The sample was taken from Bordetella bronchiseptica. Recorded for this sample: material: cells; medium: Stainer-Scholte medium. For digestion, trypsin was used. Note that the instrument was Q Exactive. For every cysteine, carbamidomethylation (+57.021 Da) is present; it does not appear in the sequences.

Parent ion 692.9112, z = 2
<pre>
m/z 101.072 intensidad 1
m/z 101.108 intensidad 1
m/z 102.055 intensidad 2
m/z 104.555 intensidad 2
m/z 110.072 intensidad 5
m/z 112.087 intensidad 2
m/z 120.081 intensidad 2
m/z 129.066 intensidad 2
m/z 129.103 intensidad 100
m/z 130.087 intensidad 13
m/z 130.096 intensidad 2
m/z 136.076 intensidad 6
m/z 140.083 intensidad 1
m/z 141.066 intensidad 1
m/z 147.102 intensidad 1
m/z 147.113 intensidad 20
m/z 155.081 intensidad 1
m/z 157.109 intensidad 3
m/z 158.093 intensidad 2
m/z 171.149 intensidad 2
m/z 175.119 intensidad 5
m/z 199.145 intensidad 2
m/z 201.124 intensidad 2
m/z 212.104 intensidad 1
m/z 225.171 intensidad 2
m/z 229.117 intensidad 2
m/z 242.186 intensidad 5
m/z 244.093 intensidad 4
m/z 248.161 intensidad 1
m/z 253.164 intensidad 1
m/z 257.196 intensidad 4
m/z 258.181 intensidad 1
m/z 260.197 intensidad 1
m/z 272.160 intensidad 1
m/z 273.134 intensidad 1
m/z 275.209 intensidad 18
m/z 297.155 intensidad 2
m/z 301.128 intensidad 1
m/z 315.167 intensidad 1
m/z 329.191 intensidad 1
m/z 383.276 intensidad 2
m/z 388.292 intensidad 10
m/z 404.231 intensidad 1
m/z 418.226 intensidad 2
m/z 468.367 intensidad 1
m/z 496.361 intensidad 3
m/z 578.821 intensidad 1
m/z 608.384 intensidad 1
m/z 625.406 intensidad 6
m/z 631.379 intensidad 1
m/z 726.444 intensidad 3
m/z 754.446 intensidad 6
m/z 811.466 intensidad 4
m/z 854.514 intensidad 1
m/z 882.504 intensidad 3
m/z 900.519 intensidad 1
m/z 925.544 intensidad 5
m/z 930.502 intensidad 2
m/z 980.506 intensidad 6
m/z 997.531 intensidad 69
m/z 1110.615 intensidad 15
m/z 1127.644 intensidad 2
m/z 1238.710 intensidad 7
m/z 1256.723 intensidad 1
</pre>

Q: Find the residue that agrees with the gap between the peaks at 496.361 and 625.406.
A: Subtraction gives 129.045, which matches the residue mass of glutamate (E) (129.043).

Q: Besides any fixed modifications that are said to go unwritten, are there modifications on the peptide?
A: No, none.

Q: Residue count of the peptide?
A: 12 residues.

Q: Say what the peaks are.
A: 147.113: y1 +K, 275.209: y2 +K, 388.292: y3 +I, 631.379: y6 +GAD, 383.276: b3 +RLL, 496.361: b4 +I, 625.406: b5 +E, 754.446: b6 +E, 811.466: b7 +G, 882.504: b8 +A, 997.531: b9 +D, 1110.615: b10 +I, 1238.710: b11 +K, 129.103: y1-H2O, 130.087: y1-NH3, 257.196: y2-H2O, 258.181: y2-NH3, 253.164: b2-NH3, 980.506: b9-NH3, 468.367: a4, 854.514: a8, 101.072: GA-CO internal, 129.066: GA internal, 201.124: DI-CO internal, 229.117: DI internal, 242.186: IK internal, 244.093: GAD internal, 101.108: imm. K, 102.055: imm. E, 112.087: imm. R-NH3

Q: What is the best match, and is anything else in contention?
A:
1. RLLIEEGADIKK (99%)

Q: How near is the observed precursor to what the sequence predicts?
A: Expected m/z 692.9116; deviation -0.5 ppm.

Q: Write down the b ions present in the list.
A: b3, b4, b5, b6, b7, b8, b9, b10 and b11.

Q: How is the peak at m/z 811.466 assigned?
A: The annotation at m/z 811.466 is b7, which stands for the first 7 residues (RLLIEEG), charge 1+.

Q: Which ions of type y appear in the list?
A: y1, y2, y3 and y6.